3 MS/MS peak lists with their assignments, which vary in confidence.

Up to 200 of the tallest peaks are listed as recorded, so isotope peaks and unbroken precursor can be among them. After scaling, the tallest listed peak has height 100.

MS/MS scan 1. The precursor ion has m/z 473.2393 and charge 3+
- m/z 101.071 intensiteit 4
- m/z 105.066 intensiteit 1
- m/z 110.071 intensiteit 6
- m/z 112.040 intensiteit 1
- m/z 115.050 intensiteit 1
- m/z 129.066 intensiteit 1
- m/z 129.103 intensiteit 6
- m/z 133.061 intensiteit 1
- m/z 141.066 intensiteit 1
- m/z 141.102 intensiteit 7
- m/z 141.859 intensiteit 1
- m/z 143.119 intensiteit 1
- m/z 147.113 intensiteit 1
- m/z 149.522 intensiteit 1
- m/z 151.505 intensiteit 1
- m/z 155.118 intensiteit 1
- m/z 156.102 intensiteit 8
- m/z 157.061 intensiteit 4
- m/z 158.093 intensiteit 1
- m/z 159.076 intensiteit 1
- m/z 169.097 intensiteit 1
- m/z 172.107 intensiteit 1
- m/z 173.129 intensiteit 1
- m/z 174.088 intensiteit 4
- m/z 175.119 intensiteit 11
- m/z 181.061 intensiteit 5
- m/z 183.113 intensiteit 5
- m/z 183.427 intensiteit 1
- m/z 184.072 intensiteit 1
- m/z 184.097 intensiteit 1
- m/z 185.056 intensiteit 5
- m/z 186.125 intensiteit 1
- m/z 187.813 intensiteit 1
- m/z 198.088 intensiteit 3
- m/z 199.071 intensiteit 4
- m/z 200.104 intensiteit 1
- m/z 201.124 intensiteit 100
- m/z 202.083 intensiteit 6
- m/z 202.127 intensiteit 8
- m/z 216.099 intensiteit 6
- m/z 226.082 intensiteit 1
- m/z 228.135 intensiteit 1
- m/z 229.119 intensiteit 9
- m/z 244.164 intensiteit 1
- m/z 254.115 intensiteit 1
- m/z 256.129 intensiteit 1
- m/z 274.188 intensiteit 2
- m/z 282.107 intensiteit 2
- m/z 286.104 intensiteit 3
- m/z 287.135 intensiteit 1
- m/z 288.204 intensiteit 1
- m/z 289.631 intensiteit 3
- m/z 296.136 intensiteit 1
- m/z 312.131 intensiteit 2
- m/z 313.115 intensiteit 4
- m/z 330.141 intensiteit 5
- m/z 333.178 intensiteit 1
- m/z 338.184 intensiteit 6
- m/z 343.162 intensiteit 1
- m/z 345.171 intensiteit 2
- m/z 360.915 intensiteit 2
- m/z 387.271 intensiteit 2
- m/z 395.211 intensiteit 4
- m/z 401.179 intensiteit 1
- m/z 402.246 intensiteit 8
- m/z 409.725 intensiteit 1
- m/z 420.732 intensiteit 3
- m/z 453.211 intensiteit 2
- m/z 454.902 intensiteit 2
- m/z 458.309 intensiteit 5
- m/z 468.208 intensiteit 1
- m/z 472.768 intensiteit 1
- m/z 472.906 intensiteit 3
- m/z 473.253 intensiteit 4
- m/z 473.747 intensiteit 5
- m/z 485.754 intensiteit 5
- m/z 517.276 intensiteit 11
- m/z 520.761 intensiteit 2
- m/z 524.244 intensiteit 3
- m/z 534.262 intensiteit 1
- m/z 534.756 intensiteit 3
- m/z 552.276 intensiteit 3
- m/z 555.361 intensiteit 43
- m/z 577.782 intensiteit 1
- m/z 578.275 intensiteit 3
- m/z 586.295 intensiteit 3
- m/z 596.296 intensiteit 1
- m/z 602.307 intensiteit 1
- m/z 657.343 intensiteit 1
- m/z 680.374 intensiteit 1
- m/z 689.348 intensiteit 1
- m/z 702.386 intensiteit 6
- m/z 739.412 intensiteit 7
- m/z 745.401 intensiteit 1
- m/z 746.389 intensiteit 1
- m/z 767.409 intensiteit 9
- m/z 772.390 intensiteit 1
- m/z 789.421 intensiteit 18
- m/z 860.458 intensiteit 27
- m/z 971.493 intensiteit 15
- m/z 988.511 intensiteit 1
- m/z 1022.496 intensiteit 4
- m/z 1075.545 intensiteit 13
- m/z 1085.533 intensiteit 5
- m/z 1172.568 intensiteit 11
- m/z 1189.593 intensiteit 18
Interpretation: DINSQASK(cam)DQVR - favoured
Assigned peaks: 175.119 is y1, 274.188 is y2, 402.246 is y3, 517.276 is y4, 702.386 is y5, 789.421 is y6, 395.211 is y6^2+, 860.458 is y7, 988.511 is y8, 1075.545 is y9, 1189.593 is y10, 229.119 is b2, 343.162 is b3, 158.093 is y1-NH3, 772.390 is y6-NH3, 971.493 is y8-NH3, 485.754 is y8-H2O^2+, 1172.568 is y10-NH3, 586.295 is y10-H2O^2+, 201.124 is a2, 141.066 is int. AS-H2O, 159.076 is int. AS, 172.107 is int. QA-CO, 174.088 is int. NS-CO, 184.072 is int. NS-H2O, 198.088 is int. SQ-H2O, 200.104 is int. QA, 202.083 is int. NS, 216.099 is int. SQ, 228.135 is int. IN, 287.135 is int. SQA, 312.131 is int. NSQ-H2O, 330.141 is int. NSQ, 401.179 is int. NSQA, 101.071 is Imm-Q, 202.127 is a2 isotope

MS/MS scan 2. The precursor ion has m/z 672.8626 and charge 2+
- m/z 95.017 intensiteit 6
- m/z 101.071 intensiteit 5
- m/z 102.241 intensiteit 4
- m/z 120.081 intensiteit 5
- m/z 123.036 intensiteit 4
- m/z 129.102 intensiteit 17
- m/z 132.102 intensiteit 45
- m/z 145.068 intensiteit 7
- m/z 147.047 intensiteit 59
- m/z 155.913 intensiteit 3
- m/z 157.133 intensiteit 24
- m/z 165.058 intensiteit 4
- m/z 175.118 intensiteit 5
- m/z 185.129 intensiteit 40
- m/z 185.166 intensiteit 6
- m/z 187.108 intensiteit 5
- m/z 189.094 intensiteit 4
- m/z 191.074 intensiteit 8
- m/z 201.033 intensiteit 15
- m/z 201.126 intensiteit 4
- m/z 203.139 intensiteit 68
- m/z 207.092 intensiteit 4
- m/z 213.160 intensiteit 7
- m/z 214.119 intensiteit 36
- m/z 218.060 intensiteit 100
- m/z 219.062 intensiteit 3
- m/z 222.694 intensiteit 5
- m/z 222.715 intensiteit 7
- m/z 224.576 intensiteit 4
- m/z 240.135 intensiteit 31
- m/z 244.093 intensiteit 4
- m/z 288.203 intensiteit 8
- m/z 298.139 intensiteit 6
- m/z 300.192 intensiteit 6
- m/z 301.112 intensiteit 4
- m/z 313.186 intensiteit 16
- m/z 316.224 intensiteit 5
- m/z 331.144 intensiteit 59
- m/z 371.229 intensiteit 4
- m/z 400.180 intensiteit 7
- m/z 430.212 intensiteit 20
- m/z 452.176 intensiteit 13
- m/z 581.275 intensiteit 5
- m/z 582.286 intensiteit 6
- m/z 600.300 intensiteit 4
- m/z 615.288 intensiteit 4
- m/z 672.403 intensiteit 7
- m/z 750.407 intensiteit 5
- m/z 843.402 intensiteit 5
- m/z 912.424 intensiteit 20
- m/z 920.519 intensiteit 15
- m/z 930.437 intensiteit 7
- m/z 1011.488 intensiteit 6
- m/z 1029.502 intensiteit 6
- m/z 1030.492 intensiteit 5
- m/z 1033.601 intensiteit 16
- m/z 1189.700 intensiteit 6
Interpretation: GC(cam)IVGQDLSVLAL - secure
Error: -0.9 ppm
Stretches of unproven order: G1-C2, G5-Q6, D7-L8
Assigned peaks: 132.102 is y1, 203.139 is y2, 316.224 is y3, 218.060 is b2, 331.144 is b3, 430.212 is b4, 615.288 is b6, 843.402 is b8, 930.437 is b9, 1029.502 is b10, 185.129 is y2-H2O, 912.424 is b9-H2O, 1011.488 is b10-H2O, 185.166 is int. IV-CO, 187.108 is int. SV, 213.160 is int. IV, 244.093 is int. QD, 300.192 is int. LSV, 301.112 is int. GQD, 371.229 is int. SVLA, 400.180 is int. VGQD, 101.071 is Imm-Q, 219.062 is b2 isotope

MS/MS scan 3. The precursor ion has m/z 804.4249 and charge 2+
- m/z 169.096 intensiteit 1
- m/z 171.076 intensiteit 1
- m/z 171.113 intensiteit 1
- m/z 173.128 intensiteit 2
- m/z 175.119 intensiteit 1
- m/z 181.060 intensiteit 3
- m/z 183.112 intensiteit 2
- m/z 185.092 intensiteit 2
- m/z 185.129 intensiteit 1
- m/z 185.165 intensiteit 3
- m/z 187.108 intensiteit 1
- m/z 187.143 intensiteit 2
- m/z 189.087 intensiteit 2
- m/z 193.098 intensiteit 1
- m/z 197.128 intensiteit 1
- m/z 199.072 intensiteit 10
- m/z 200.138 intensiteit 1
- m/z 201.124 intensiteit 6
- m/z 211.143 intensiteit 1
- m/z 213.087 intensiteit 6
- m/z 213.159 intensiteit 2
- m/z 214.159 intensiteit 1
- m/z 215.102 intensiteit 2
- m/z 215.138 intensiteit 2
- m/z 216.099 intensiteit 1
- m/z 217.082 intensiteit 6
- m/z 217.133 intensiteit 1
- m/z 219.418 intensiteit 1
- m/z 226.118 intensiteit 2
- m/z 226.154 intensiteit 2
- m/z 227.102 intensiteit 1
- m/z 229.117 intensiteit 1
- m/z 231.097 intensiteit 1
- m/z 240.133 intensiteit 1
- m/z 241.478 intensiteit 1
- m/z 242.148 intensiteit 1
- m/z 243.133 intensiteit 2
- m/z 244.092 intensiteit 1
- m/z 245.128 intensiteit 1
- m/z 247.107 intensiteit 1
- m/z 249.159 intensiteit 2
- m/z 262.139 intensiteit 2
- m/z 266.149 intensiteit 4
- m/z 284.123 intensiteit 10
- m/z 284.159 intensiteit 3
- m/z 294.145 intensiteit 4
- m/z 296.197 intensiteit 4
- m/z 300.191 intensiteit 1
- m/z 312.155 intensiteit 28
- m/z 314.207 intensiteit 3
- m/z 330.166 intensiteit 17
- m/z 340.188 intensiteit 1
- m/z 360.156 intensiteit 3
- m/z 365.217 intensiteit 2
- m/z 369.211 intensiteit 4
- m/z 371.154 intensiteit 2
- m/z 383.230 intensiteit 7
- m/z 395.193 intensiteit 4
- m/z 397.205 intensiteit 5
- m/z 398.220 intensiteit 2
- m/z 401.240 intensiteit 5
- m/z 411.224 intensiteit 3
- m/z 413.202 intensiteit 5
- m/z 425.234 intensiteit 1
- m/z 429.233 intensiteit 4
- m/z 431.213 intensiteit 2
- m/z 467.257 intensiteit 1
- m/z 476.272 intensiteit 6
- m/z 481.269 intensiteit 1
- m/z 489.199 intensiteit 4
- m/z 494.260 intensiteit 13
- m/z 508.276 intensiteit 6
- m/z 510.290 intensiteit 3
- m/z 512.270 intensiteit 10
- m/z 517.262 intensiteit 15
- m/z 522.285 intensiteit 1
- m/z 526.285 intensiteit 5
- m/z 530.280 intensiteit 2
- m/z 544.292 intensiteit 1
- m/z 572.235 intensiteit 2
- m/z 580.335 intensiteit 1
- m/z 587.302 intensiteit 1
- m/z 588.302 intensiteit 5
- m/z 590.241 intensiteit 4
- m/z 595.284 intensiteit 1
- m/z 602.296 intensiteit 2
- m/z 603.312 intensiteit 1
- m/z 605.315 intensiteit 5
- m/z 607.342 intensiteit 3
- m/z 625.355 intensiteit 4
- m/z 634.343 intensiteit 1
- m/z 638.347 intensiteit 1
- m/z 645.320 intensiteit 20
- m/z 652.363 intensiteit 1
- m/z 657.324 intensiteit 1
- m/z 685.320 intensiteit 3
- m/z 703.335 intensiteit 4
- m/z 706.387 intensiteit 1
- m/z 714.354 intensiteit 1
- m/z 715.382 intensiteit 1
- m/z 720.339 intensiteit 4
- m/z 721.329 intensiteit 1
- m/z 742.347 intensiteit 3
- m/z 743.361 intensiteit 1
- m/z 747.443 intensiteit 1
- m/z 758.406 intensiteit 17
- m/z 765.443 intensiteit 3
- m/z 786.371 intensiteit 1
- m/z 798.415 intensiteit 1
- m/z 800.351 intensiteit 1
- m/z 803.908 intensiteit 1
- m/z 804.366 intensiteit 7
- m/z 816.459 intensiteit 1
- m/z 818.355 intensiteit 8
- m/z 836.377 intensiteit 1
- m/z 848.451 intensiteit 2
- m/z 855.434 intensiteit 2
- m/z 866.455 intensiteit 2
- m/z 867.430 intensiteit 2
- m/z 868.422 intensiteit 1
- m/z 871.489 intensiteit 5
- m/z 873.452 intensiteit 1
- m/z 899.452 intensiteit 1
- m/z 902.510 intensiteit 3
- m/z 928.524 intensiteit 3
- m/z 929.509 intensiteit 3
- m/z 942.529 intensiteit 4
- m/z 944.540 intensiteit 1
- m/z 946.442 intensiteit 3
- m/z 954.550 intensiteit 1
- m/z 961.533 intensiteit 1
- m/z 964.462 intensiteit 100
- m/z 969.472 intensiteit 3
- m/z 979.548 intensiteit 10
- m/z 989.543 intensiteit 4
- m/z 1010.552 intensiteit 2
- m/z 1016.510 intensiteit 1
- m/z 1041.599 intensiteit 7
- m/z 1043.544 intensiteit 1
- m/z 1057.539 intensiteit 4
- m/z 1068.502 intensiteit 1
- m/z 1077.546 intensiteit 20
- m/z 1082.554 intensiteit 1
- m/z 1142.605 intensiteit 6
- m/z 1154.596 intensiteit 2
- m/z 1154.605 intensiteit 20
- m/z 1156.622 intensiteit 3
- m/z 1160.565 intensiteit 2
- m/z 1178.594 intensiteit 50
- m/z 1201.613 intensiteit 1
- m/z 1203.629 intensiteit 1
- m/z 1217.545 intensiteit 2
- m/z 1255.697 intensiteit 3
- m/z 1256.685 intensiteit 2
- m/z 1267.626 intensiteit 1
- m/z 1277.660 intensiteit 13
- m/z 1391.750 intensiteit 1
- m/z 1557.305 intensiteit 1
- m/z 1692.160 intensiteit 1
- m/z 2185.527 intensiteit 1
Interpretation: ESLVTLPFDETLDK picked at isotope +1 - probable
Stretches of unproven order: E1-S2, P7-F8, T11-L12, D13-K14
Assigned peaks: 262.139 is y2, 476.272 is y4, 605.315 is y5, 720.339 is y6, 964.462 is y8, 1077.546 is y9, 1178.594 is y10, 1277.660 is y11, 217.082 is b2, 330.166 is b3, 429.233 is b4, 530.280 is b5, 587.302 is y5-H2O, 946.442 is y8-H2O, 199.072 is b2-H2O, 312.155 is b3-H2O, 411.224 is b4-H2O, 512.270 is b5-H2O, 625.355 is b6-H2O, 189.087 is a2, 401.240 is a4, 173.128 is int. SL-CO, 183.112 is int. SL-H2O, 185.165 is int. LV-CO, 187.143 is int. TL-CO, 197.128 is int. TL-H2O, 201.124 is int. SL, 211.143 is int. LP, 213.087 is int. ET-H2O, 213.159 is int. LV, 215.138 is int. TL, 217.133 is int. PF-CO, 229.117 is int. LD, 231.097 is int. ET, 245.128 is int. PF, 296.197 is int. LVT-H2O, 300.191 is int. SLV, 314.207 is int. LVT, 360.156 is int. PFD, 489.199 is int. PFDE, 590.241 is int. PFDET, 588.302 is y5-H2O isotope

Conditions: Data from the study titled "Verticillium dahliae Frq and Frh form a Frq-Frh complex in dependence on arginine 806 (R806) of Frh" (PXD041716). Species of origin: Verticillium dahliae JR2. Digest: trypsin. Data were collected on Q Exactive HF. Fragment m/z values are singly charged equivalents where a charge could be assigned, and as recorded otherwise.